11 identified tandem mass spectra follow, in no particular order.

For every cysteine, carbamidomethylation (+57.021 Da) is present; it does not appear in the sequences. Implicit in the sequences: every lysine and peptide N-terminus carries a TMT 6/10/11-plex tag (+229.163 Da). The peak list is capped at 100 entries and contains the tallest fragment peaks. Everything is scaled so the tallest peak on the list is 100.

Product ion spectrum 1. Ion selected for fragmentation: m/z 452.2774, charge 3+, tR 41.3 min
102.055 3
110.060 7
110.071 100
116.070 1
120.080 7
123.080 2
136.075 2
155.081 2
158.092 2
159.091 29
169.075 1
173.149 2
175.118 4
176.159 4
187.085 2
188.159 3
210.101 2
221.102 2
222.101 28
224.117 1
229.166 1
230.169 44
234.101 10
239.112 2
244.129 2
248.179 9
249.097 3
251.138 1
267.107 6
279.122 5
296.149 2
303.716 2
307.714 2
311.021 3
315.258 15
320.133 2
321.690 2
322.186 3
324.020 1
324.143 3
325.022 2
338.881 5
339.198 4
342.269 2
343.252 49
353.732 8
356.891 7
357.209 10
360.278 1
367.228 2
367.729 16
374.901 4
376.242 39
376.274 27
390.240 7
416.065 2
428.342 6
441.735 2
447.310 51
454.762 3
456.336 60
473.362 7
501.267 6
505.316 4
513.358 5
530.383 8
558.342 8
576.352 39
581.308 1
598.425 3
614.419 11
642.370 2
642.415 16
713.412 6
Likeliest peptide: LLWHEAK
Conf.: 99%
Modifications: only the fixed ones
Calculated mass: 1353.8175 Da
Precursor neutral mass: 1353.810 Da
Peak assignments: 110.071 imm. H; 456.336 b2; 447.310 y2; 343.252 b1; 230.169 cleaved tag; 576.352 y3; 159.091 imm. W; 376.274 y1; 642.415 b3; 315.258 a1; 614.419 a3; 357.209 y4²⁺; 558.342 y3-H2O; 390.240 b4²⁺; 713.412 y4; 267.107 internal-HE; 428.342 a2; 454.762 b5²⁺; 249.097 internal-HE-H2O; 102.055 imm. E; 324.143 internal-WH; 239.112 internal-HE-CO; 296.149 internal-WH-CO; 441.735 y5-NH3²⁺

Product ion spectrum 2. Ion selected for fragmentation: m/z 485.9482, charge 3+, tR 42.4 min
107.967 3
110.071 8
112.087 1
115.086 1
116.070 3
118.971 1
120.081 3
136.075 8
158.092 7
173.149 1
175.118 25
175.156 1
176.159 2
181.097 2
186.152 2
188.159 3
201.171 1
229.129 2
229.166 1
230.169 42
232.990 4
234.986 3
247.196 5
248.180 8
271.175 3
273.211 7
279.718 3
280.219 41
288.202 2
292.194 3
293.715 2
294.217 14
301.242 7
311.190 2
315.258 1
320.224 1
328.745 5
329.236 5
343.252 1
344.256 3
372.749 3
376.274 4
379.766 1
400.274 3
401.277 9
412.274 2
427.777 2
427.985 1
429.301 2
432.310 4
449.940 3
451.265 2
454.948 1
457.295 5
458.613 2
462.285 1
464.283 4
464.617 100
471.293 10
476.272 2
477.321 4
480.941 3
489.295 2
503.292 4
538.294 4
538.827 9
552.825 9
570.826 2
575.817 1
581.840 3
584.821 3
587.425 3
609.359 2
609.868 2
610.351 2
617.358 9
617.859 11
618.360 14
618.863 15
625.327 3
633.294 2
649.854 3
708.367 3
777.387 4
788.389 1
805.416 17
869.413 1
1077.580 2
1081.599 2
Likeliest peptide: KPM[Oxidation]SSYLR
Conf.: 90%
Modifications: oxidation on M3
Calculated mass: 1454.8321 Da
Precursor neutral mass: 1454.823 Da
Peak assignments: 464.617 prec-CH4SO³⁺; 230.169 cleaved tag; 175.118 y1; 805.416 y7-CH4SO; 294.217 b1²⁺; 136.075 imm. Y; 158.092 y1-NH3; 538.294 y4; 503.292 b5²⁺; 587.425 b1; 271.175 y2-NH3; 708.367 y6-CH4SO; 625.327 y5; 584.821 b6²⁺; 288.202 y2; 451.265 y3; 575.817 b6-H2O²⁺; 112.087 imm. R-NH3; 869.413 y7

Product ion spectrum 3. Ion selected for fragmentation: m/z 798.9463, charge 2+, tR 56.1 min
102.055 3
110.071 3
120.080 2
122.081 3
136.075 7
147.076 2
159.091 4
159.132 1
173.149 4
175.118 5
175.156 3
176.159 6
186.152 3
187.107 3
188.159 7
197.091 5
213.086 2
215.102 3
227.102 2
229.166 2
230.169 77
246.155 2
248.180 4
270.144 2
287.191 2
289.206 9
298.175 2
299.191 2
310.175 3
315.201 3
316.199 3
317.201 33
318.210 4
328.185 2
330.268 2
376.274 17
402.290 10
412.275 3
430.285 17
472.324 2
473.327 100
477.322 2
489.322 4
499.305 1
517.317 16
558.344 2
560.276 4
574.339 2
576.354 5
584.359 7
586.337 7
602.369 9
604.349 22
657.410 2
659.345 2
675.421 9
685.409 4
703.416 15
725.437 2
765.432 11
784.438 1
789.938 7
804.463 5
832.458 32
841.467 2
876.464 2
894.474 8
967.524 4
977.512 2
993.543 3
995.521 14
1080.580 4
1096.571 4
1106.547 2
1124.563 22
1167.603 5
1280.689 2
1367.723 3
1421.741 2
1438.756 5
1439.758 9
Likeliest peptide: SLSSVEYEPK
Conf.: 99%
Modifications: only the fixed ones
Calculated mass: 1595.8812 Da
Precursor neutral mass: 1595.878 Da
Peak assignments: 473.327 y2; 230.169 cleaved tag; 317.201 b1; 832.458 b6; 1124.563 b8; 604.349 b4; 376.274 y1; 430.285 b2; 517.317 b3; 703.416 b5; 995.521 b7; 765.432 y4; 402.290 a2; 289.206 a1; 602.369 y3; 675.421 a5; 894.474 y5; 584.359 y3-H2O; 136.075 imm. Y; 586.337 b4-H2O; 789.938 prec-H2O²⁺; 804.463 a6; 1167.603 y8; 576.354 a4; 489.322 a3; 1080.580 y7; 1096.571 a8; 967.524 a7; 685.409 b5-H2O; 993.543 y6; 187.107 internal-SV; 412.275 b2-H2O; 102.055 imm. E; 1280.689 y9; 876.464 y5-H2O; 227.102 internal-EP; 1106.547 b8-H2O; 977.512 b7-H2O; 499.305 b3-H2O

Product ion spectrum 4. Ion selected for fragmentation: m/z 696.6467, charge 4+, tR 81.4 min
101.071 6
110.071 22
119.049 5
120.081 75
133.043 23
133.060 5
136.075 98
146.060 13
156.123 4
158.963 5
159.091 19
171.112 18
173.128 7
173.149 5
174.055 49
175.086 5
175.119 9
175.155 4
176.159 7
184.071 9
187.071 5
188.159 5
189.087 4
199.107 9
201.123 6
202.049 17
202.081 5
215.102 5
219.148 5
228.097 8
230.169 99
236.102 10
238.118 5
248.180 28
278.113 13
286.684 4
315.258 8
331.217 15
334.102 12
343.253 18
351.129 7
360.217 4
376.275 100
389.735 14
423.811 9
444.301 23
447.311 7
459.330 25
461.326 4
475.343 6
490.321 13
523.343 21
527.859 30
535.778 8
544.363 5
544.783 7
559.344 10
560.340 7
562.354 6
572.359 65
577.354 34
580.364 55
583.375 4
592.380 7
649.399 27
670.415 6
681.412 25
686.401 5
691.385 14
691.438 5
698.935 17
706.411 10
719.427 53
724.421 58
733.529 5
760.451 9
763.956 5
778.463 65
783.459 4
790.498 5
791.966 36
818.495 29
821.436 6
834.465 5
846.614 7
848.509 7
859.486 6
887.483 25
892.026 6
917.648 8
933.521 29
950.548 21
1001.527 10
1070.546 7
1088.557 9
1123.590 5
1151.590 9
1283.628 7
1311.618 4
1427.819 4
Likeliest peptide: LFSFYNSLGEVNEHALKK
Conf.: 99%
Modifications: only the fixed ones
Calculated mass: 2782.5626 Da
Precursor neutral mass: 2782.558 Da
Peak assignments: 376.275 y1; 230.169 cleaved tag; 136.075 imm. Y; 120.081 imm. F; 724.421 b4; 791.966 y10²⁺; 577.354 b3; 527.859 y5²⁺; 649.399 y7²⁺; 459.330 y4²⁺; 887.483 b5; 110.071 imm. H; 171.112 internal-LG; 343.253 b1; 698.935 y8²⁺; 278.113 internal-YN; 490.321 b2; 1001.527 b6; 706.411 b4-H2O; 559.344 b3-H2O; 1088.557 b7; 423.811 y3²⁺; 184.071 internal-NS-H2O; 917.648 y4; 315.258 a1; 1070.546 b7-H2O; 592.380 y6²⁺; 173.128 internal-SL-CO; 848.509 y11²⁺; 846.614 y3; 892.026 y12²⁺; 201.123 internal-SL; 859.486 a5; 187.071 internal-GE; 202.081 internal-NS; 733.529 y2; 583.375 y6-H2O²⁺; 783.459 y10-NH3²⁺

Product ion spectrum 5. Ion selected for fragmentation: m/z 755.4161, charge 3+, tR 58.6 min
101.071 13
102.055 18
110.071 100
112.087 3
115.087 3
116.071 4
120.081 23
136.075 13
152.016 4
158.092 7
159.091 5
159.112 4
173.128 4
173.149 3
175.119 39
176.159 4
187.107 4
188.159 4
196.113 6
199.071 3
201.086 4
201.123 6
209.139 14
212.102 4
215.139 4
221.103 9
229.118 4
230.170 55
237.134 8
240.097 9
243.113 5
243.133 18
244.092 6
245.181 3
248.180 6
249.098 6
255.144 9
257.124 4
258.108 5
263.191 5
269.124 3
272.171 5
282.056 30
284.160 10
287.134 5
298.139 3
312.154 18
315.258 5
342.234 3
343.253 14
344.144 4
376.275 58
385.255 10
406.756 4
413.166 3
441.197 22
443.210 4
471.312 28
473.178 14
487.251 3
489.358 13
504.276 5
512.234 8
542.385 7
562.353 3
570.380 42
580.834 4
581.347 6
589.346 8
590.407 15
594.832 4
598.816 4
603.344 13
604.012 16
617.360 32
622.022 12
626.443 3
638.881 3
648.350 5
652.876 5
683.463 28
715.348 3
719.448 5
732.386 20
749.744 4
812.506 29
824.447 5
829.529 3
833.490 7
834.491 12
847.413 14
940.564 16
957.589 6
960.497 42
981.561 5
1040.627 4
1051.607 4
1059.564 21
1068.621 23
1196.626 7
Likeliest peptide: LQVLEQQHVIDDLSLER
Conf.: 99%
Modifications: only the fixed ones
Calculated mass: 2263.2375 Da
Precursor neutral mass: 2263.226 Da
Peak assignments: 110.071 imm. H; 230.170 cleaved tag; 570.380 b3; 960.497 y8; 175.119 y1; 617.360 y5; 812.506 b5; 683.463 b4; 471.312 b2; 1068.621 b7; 1059.564 y9; 732.386 y6; 243.133 internal-LE; 102.055 imm. E; 940.564 b6; 209.139 internal-HV-CO; 847.413 y7; 343.253 b1; 603.344 b8²⁺; 101.071 imm. Q; 240.097 internal-EQ-H2O; 237.134 internal-HV; 1196.626 y10; 542.385 a3; 158.092 y1-NH3; 201.123 internal-LS; 315.258 a1; 652.876 b9²⁺; 258.108 internal-EQ; 287.134 y2-NH3; 824.447 b12²⁺; 504.276 y4; 229.118 internal-ID; 443.210 internal-VIDD; 257.124 internal-QQ; 344.144 internal-IDD; 1040.627 a7; 215.139 internal-LE-CO; 594.832 b8-NH3²⁺; 749.744 prec-NH3³⁺; 173.128 internal-LS-CO; 598.816 y10²⁺; 112.087 imm. R-NH3; 487.251 y4-NH3

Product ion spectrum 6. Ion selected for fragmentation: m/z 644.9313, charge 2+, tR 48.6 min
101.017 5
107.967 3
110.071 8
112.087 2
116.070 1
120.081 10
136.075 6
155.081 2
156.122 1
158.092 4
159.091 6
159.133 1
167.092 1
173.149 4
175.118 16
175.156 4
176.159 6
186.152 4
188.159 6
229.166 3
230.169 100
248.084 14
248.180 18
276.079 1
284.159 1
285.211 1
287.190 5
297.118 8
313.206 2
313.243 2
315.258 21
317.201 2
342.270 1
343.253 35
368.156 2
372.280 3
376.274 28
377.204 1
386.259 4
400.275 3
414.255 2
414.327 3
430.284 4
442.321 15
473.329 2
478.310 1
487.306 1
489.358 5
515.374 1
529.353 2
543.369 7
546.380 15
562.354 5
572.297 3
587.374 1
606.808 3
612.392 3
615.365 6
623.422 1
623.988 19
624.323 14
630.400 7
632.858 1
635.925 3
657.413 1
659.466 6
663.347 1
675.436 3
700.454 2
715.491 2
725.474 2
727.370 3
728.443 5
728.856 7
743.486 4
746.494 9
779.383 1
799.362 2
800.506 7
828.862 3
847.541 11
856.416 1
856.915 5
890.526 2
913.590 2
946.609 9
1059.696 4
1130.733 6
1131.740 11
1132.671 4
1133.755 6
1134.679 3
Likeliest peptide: IVTSLGLK
Conf.: 99%
Modifications: only the fixed ones
Calculated mass: 1287.8532 Da
Precursor neutral mass: 1287.848 Da
Peak assignments: 230.169 cleaved tag; 343.253 b1; 376.274 y1; 315.258 a1; 546.380 y3; 442.321 b2; 847.541 y6; 946.609 y7; 746.494 y5; 630.400 b4; 543.369 b3; 800.506 b6; 659.466 y4; 489.358 y2; 743.486 b5; 612.392 b4-H2O; 414.327 a2; 635.925 prec-H2O²⁺; 529.353 y3-NH3; 715.491 a5; 913.590 b7; 725.474 b5-H2O; 515.374 a3

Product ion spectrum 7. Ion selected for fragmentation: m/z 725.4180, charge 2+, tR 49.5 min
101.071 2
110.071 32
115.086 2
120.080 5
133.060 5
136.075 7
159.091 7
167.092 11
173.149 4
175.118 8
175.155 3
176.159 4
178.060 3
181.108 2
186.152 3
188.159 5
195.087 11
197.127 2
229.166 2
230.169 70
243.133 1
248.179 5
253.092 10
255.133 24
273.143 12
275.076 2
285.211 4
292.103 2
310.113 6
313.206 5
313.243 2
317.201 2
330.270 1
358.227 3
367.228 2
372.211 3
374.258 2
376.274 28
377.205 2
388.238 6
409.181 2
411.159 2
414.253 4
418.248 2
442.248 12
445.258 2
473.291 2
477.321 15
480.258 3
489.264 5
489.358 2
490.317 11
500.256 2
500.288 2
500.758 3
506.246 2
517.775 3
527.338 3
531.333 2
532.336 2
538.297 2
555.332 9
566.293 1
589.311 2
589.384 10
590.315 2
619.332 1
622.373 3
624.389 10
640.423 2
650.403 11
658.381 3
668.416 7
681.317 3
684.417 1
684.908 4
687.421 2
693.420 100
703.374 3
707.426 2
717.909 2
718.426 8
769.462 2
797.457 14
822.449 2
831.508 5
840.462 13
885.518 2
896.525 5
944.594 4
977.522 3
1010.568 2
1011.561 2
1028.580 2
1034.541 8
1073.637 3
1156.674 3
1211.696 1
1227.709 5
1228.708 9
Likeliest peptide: M[Oxidation]ELLEVNK
Conf.: 90%
Modifications: oxidation on M1
Calculated mass: 1448.8314 Da
Precursor neutral mass: 1448.821 Da
Peak assignments: 693.420 prec-CH4SO²⁺; 230.169 cleaved tag; 376.274 y1; 797.457 b5-CH4SO; 442.248 b2-CH4SO; 490.317 y2; 589.384 y3; 555.332 b3-CH4SO; 718.426 y4; 668.416 b4-CH4SO; 896.525 b6-CH4SO; 831.508 y5; 944.594 y6; 1073.637 y7; 377.205 b1; 506.246 b2; 473.291 y2-NH3; 1010.568 b7-CH4SO; 619.332 b3

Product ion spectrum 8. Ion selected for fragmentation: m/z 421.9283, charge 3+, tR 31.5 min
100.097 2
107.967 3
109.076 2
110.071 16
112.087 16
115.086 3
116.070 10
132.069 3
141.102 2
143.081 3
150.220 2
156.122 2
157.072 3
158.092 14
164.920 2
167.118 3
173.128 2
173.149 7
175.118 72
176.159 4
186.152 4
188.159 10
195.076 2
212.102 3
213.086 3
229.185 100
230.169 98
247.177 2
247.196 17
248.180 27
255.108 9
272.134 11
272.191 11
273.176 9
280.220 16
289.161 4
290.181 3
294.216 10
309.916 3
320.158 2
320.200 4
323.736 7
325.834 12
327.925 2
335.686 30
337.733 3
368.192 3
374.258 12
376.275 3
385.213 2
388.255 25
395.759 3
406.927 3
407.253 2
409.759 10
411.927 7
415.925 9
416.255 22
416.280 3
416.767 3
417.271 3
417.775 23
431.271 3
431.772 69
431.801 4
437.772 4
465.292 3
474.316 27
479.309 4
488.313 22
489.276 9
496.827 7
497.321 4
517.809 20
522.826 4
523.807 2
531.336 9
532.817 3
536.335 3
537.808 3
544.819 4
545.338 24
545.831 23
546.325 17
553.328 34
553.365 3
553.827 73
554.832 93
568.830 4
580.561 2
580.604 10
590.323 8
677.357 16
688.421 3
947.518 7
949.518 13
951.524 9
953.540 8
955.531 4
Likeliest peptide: KSTSLNR
Conf.: 99%
Modifications: only the fixed ones
Calculated mass: 1262.7712 Da
Precursor neutral mass: 1262.763 Da
Peak assignments: 230.169 cleaved tag; 175.118 y1; 431.772 b4²⁺; 388.255 b3²⁺; 545.338 b6²⁺; 416.255 prec-NH3³⁺; 488.313 b5²⁺; 677.357 y6; 112.087 imm. R-NH3; 158.092 y1-NH3; 272.134 y2-NH3; 294.216 b1²⁺; 489.276 y4; 415.925 prec-H2O³⁺; 590.323 y5; 479.309 b5-H2O²⁺; 289.161 y2; 536.335 b6-H2O²⁺; 337.733 b2²⁺; 385.213 y3-NH3

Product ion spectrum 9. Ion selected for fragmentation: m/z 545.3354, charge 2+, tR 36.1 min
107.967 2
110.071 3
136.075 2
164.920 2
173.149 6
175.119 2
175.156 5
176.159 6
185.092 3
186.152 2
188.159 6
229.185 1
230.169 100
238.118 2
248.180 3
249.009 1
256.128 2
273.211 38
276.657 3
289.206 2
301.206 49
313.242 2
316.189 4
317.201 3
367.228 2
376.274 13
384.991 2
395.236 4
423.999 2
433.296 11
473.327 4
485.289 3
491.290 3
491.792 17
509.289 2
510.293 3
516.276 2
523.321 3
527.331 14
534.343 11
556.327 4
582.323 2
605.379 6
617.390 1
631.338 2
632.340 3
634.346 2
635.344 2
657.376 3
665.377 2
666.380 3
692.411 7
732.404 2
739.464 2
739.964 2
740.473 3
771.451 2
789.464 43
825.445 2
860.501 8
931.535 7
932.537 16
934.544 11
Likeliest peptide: APSATGK
Conf.: 99%
Modifications: only the fixed ones
Calculated mass: 1088.6596 Da
Precursor neutral mass: 1088.656 Da
Peak assignments: 230.169 cleaved tag; 301.206 b1; 789.464 y6; 273.211 a1; 376.274 y1; 433.296 y2; 534.343 y3; 692.411 y5; 605.379 y4; 556.327 b4; 395.236 y6²⁺; 657.376 b5; 485.289 b3; 185.092 internal-PS; 238.118 internal-PSA-H2O; 256.128 internal-PSA; 771.451 y6-H2O

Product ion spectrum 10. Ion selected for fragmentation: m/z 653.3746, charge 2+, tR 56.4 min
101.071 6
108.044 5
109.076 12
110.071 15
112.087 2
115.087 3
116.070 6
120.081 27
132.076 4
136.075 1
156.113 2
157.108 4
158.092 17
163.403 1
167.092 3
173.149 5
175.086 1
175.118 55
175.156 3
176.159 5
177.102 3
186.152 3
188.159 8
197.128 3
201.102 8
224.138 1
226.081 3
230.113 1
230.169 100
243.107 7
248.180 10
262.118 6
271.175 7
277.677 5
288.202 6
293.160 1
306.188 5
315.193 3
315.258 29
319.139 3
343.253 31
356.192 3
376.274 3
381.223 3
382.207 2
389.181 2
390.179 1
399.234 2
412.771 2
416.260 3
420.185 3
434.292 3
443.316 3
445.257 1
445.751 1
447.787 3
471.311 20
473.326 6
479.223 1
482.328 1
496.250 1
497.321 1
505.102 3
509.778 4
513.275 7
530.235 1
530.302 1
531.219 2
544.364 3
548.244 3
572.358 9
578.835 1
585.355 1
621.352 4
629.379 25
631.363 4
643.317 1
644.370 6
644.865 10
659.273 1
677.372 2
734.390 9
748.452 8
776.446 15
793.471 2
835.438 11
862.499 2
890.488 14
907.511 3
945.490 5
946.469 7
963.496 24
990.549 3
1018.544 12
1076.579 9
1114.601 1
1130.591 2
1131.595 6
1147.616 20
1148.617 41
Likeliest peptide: IQTGFNQLR
Conf.: 99%
Modifications: only the fixed ones
Calculated mass: 1304.7404 Da
Precursor neutral mass: 1304.735 Da
Peak assignments: 230.169 cleaved tag; 175.118 y1; 343.253 b1; 315.258 a1; 120.081 imm. F; 629.379 b4; 963.496 y8; 471.311 b2; 158.092 y1-NH3; 776.446 b5; 890.488 b6; 1018.544 b7; 835.438 y7; 644.865 prec-NH3²⁺; 734.390 y6; 572.358 b3; 748.452 a5; 513.275 y4-NH3; 271.175 y2-NH3; 946.469 y8-NH3; 243.107 internal-NQ; 101.071 imm. Q; 644.370 prec-H2O²⁺; 262.118 internal-FN; 288.202 y2; 945.490 y8-H2O; 157.108 y1-H2O; 416.260 y3; 990.549 a7; 544.364 a3; 420.185 internal-TGFN; 443.316 a2; 356.192 internal-NQL; 319.139 internal-GFN; 399.234 y3-NH3; 677.372 y5; 862.499 a6; 112.087 imm. R-NH3; 1114.601 b8-NH3; 230.113 internal-QT; 530.302 y4

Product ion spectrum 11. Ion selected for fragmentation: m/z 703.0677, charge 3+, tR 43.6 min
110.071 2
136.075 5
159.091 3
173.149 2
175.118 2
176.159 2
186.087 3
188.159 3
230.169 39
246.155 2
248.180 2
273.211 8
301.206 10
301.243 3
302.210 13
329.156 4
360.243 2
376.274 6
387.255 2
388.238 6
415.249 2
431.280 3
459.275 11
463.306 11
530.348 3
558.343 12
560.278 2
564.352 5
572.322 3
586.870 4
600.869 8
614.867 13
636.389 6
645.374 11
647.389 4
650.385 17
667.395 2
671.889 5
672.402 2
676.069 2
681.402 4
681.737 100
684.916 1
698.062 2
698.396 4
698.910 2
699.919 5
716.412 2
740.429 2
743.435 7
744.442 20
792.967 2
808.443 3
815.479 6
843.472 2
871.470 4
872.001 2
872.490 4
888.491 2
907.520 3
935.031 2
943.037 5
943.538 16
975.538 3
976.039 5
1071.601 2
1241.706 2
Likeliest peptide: ASAVSPEKAPM[Oxidation]TSK
Conf.: 99%
Modifications: oxidation on M11
Calculated mass: 2106.1963 Da
Precursor neutral mass: 2106.181 Da
Peak assignments: 681.737 prec-CH4SO³⁺; 230.169 cleaved tag; 744.442 y5-CH4SO; 650.385 b9²⁺; 614.867 b8²⁺; 558.343 b4; 463.306 y2; 645.374 b5; 459.275 b3; 301.206 b1; 273.211 a1; 388.238 b2; 815.479 y6-CH4SO; 376.274 y1; 564.352 y3; 871.470 b7; 647.389 y4-CH4SO; 431.280 a3; 808.443 y5; 530.348 a4; 843.472 a7; 698.910 b10²⁺; 360.243 a2

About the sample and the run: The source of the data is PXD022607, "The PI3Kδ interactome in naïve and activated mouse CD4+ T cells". The biological source of the sample is Mus musculus. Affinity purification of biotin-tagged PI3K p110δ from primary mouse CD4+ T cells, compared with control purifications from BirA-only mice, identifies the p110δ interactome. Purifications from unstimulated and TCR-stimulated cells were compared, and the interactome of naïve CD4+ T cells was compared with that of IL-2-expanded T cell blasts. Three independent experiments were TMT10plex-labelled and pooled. Proteins were cut into peptides with trypsin. Instrument: Q Exactive Plus, HCD.